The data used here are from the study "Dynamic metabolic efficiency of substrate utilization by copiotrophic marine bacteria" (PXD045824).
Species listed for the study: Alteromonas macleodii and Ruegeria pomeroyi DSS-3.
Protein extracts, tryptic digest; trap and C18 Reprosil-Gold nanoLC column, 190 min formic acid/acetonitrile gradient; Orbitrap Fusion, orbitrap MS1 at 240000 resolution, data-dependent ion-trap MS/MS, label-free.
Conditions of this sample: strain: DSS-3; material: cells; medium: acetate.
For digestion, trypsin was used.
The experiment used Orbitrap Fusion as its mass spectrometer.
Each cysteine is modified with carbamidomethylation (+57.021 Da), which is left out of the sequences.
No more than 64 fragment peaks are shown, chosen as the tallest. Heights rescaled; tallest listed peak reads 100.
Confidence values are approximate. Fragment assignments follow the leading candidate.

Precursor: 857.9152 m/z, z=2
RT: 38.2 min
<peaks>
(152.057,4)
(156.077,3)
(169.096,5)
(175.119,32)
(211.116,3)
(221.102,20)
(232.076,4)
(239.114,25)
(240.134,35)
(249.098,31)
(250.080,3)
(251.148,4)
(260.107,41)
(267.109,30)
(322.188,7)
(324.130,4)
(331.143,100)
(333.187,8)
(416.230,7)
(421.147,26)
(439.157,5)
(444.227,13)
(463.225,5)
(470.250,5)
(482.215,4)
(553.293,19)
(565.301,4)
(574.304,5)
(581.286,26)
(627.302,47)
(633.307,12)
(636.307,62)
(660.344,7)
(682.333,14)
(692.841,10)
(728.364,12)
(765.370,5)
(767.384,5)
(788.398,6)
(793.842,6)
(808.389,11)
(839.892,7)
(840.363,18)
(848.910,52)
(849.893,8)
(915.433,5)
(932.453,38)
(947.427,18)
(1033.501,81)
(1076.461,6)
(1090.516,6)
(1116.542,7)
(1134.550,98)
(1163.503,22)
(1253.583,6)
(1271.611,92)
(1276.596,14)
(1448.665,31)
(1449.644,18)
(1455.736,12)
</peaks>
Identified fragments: y1 +R (175.12), y7 (660.34), y8 +Q (788.40), y10 +GS (932.45), y11 +T (1033.50), y12 +T (1134.55), y13 +H (1271.61), y13(2+) (636.31), y14(2+) +I (692.84), y15 +A (1455.74), y15(2+) (728.36), y16(2+) +C (808.39), b2 +VC (260.11), b3 +A (331.14), b4 +I (444.23), b5 +H (581.29), b6 +T (682.33), y10-NH3 (915.43), y12-H2O (1116.54), y13-H2O (1253.58), y13-H2O(2+) (627.30), b7-H2O (765.37), a4 (416.23), a5 (553.29), precursor-H2O(2+) (848.91), internal-HT-H2O (221.10), internal-CA (232.08), internal-HT (239.11), internal-IH (251.15), internal-AIH (322.19), internal-CAIH (482.22)
Suggested sequence: VCAIHTTGSQSGNGAVR
Confidence in the match: 99%
Elemental formula: C68H115N25O25S
Monoisotopic mass: 1713.8217 Da
Precursor mass error: -3.4 ppm
Share of listed intensity explained: 71%
Cleavages seen: 10 of 16
From protein: Serine protease (SPO2645, Q5LQ51)
Position in protein: 295-311
Protein's organism: Ruegeria pomeroyi
Measured neutral mass: 1713.816 Da
Order not fixed by the main ion series: G8-S9, S11-V16